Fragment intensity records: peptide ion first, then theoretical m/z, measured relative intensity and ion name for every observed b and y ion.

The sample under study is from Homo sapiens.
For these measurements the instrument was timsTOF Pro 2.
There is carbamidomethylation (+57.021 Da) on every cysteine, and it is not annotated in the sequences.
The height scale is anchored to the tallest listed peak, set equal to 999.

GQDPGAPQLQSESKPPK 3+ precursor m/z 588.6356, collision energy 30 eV
244.166	128	y2
301.114	97	b3
341.218	484	y3
386.714	131	y7++
450.743	128	y8++
469.313	118	y4
507.285	174	y9++
526.226	184	b6
556.345	164	y5
571.314	133	y10++
619.841	507	y11++
655.359	166	y12++
683.870	110	y13++
685.388	105	y6
732.396	999	y14++
751.337	26	b8
772.420	187	y7
789.910	341	y15++
864.421	102	b9
900.479	120	y8
1013.563	67	y9
1141.621	64	y10
1238.674	92	y11

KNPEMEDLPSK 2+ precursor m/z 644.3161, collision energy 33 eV
234.145	999	y2
243.145	999	b2
331.198	403	y3
340.198	596	b3
444.282	693	y4
469.241	725	b4
559.309	483	y5
600.281	370	b5
688.351	403	y6
729.324	387	b6
819.392	435	y7
844.351	193	b7
948.434	580	y8
957.435	693	b8
1045.487	758	y9
1159.530	354	y10

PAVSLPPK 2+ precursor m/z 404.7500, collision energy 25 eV
244.166	471	y2
268.166	283	b3
341.218	999	y3
355.198	292	b4
454.302	118	y4
468.282	61	b5
541.334	221	y5
565.334	113	b6
640.403	316	y6
711.440	843	y7

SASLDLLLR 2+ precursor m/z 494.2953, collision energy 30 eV
246.108	712	b3
401.287	542	y3
514.371	244	y4
629.398	999	y5
742.482	510	y6
829.514	819	y7

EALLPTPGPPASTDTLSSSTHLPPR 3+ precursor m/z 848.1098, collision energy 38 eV
314.171	791	b3
369.224	853	y3
447.743	728	y8++
619.367	500	y5
625.356	541	b6
882.450	791	y17++
981.511	874	y9
1058.537	999	y21++

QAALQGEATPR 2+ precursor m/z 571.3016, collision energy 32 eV
271.140	315	b3
272.172	109	y2
373.219	478	y3
384.224	261	b4
444.257	532	y4
573.299	119	y5
630.321	999	y6
758.379	760	y7
871.463	608	y8
942.500	391	y9
1013.537	228	y10

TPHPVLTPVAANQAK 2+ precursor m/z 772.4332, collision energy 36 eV
336.167	607	b3
531.289	310	y5
532.288	446	b5
645.372	999	b6
746.420	324	b7
798.447	756	y8
899.495	338	y9
1012.579	607	y10
1084.615	607	b11
1208.700	149	y12
1345.759	310	y13

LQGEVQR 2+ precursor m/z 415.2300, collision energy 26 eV
242.150	173	b2
303.178	186	y2
402.246	295	y3
428.214	146	b4
531.289	73	y4
588.310	999	y5
716.369	349	y6

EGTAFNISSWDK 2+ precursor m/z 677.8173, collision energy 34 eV
262.140	150	y2
288.119	461	b3
359.156	122	b4
448.219	283	y3
506.225	272	b5
535.251	305	y4
620.267	139	b6
622.283	755	y5
735.367	305	y6
820.384	244	b8
849.410	999	y7
996.479	494	y8
1067.516	55	y9
1168.563	55	y10

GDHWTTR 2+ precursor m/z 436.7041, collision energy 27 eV
276.167	42	y2
310.115	242	b3
377.214	310	y3
496.194	33	b4
563.294	999	y4
597.242	47	b5
698.289	14	b6
700.353	83	y5
815.379	23	y6